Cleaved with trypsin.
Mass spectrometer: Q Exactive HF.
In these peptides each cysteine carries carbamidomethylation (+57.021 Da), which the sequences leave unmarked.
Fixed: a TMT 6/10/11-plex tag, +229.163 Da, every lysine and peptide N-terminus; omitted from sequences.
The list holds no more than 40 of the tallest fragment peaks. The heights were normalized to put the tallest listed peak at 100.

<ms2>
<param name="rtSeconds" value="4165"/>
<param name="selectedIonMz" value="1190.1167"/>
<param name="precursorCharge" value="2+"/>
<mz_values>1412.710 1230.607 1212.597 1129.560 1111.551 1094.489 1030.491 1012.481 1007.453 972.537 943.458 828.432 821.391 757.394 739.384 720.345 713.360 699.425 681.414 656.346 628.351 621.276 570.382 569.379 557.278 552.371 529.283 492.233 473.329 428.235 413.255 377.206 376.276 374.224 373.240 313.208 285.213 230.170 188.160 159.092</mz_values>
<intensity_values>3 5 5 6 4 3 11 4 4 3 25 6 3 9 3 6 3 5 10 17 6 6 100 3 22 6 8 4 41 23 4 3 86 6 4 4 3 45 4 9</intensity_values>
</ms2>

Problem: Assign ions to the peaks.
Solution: immonium W = 159.092, tag ion = 230.170, y1 = 376.276, b1 = 377.206, b2-CH4SO = 428.235, y2 = 473.329, b2 = 492.233, y3-H2O = 552.371, b3-CH4SO = 557.278, y3 = 570.382, b3 = 621.276, b4-CH4SO = 656.346, y4-H2O = 681.414, y4 = 699.425, b4 = 720.345, b5-CH4SO = 757.394, b5 = 821.391, b6-CH4SO = 828.432, b7-CH4SO = 943.458, y6 = 972.537, b7 = 1007.453, b8-CH4SO = 1030.491, b8 = 1094.489, b9-CH4SO = 1129.560, b10-CH4SO = 1230.607

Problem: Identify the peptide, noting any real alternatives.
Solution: M[Oxidation]DEVTADSVTLSWEPPK
Certainty: 99%

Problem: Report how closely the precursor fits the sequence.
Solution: Theory gives m/z 1190.1113; the error is then +4.5 ppm.

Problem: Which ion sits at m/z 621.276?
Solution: The ion at m/z 621.276 is b3, corresponding to the first 3 residues (MDE), charge 1+.

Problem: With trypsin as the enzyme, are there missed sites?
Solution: Missed sites: 0.

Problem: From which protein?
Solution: Titin (Ttn, A2ASS6), residues 24039 to 24055.